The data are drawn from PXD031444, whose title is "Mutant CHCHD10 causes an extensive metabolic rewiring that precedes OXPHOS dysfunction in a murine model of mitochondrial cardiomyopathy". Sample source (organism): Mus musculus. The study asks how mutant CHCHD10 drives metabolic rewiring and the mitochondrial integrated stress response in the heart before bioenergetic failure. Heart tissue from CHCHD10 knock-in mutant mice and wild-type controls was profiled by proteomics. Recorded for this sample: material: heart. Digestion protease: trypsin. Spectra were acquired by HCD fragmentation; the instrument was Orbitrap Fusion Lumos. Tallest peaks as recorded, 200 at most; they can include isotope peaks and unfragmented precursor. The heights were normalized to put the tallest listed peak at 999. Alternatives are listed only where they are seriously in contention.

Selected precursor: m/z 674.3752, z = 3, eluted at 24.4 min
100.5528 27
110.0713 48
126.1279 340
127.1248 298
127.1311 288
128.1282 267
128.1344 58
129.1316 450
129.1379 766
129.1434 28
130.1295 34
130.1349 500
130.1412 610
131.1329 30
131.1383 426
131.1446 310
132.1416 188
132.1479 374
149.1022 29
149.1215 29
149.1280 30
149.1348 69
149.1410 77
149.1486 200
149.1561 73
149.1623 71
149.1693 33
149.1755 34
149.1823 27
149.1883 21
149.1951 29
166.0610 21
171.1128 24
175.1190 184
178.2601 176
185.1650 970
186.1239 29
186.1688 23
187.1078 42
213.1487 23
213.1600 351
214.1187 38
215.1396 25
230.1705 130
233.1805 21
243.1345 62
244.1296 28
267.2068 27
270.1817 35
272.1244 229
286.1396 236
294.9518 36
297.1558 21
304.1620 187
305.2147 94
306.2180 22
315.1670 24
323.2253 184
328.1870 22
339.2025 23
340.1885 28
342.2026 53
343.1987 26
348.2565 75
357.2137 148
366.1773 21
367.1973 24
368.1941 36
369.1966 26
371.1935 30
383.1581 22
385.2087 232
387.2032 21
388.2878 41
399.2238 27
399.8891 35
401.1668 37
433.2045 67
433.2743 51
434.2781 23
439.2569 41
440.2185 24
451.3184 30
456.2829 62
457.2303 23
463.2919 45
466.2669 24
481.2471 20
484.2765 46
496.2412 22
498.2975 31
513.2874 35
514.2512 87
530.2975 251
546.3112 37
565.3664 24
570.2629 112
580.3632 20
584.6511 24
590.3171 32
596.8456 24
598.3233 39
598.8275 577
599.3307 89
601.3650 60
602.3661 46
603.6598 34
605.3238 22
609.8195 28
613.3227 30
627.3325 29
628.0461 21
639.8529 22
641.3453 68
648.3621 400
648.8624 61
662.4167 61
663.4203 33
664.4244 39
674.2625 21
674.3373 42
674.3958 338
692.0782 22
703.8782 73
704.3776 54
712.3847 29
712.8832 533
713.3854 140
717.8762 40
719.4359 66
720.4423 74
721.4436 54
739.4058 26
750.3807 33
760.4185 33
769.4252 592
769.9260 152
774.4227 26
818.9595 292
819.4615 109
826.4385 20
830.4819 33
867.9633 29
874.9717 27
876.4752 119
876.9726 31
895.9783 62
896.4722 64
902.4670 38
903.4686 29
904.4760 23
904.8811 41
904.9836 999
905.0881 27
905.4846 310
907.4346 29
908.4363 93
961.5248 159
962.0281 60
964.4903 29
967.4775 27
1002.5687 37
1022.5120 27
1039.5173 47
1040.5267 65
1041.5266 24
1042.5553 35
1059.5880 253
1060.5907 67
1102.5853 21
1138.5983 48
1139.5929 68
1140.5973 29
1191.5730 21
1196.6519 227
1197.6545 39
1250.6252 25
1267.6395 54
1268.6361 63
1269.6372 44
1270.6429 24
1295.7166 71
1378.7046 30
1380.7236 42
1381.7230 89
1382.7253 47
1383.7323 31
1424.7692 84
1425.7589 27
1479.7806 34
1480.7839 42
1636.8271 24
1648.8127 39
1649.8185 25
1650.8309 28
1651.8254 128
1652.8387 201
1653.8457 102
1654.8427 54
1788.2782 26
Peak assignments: 175.1190 [y1 +R], 304.1620 [y2 +E], 433.2045 [y3 +E], 570.2629 [y4 +H], 1002.5687 [y5 +K[TMTpro]], 1059.5880 [y6 +G], 530.2975 [y6^2+], 1196.6519 [y7 +H], 598.8275 [y7^2+], 1295.7166 [y8 +V], 648.3621 [y8^2+], 1424.7692 [y9 +E], 712.8832 [y9^2+], 769.4252 [y10^2+ +I], 818.9595 [y11^2+ +V], 876.4752 [y12^2+ +D], 584.6511 [y12^3+], 904.9836 [y13^2+ +G], 603.6598 [y13^3+], 961.5248 [y14^2+ +L], 213.1600 [b2 +VL], 270.1817 [b3 +G], 385.2087 [b4 +D], 484.2765 [b5 +V], 1042.5553 [y6-NH3], 590.3171 [y7-NH3^2+], 639.8529 [y8-NH3^2+], 703.8782 [y9-H2O^2+], 760.4185 [y10-H2O^2+], 867.9633 [y12-NH3^2+], 895.9783 [y13-H2O^2+], 367.1973 [b4-H2O], 466.2669 [b5-H2O], 185.1650 [a2], 357.2137 [a4], 456.2829 [a5], 171.1128 [internal LG], 215.1396 [internal IE-CO], 243.1345 [internal IE], 272.1244 [internal GDV], 286.1396 [internal LGD], 328.1870 [internal DVI], 342.2026 [internal VIE], 366.1773 [internal EVH], 457.2303 [internal DVIE], 110.0713 [immonium H], 305.2147 [tag ion], 126.1279 [reporter], 127.1248 [reporter], 127.1311 [reporter], 128.1282 [reporter], 128.1344 [reporter], 129.1316 [reporter], 129.1379 [reporter], 129.1434 [reporter], 130.1295 [reporter], 130.1349 [reporter], 130.1412 [reporter], 131.1329 [reporter], 131.1383 [reporter], 131.1446 [reporter], 132.1416 [reporter], 132.1479 [reporter], 186.1688 [a2 isotope], 306.2180 [tag ion isotope], 599.3307 [y7^2+ isotope], 648.8624 [y8^2+ isotope], 704.3776 [y9-H2O^2+ isotope], 713.3854 [y9^2+ isotope], 769.9260 [y10^2+ isotope], 819.4615 [y11^2+ isotope], 876.9726 [y12^2+ isotope], 896.4722 [y13-H2O^2+ isotope], 905.4846 [y13^2+ isotope], 962.0281 [y14^2+ isotope], 1060.5907 [y6 isotope], 1197.6545 [y7 isotope]
ID: VLGDVIEVHGK[TMTpro]HEER [99%]
Formula: C82[13C]7H146N24[15N]2O27; Monoisotopic mass: 2020.1026 Da; Matched intensity: 72%; Backbone bonds with an ion: 14 of 14; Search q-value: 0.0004; Neutral mass: 2020.104 Da; Order taken from the database: none